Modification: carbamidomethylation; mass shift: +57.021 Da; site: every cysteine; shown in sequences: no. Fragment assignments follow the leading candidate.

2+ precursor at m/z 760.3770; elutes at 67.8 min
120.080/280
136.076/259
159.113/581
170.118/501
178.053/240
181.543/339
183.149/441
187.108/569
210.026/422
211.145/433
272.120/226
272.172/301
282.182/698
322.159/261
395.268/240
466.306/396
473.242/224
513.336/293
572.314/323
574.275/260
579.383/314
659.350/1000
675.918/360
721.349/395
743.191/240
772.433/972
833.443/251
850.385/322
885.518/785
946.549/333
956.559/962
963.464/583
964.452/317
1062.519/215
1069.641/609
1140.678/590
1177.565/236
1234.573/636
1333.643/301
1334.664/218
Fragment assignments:
120.08: immonium F
159.11: a2
187.11: b2
850.39: y7
963.46: y8
1062.52: y9
1177.57: y10
1234.57: y11
1333.64: y12
Putative IDs:
1. SVVGDVLEFGN(-nh3)SWK (outside chance)
Measured neutral mass: 1518.739 Da

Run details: Sample from Homo sapiens. Proteolysis was carried out with trypsin. Fragmentation was carried out by HCD, with Orbitrap Eclipse as the instrument.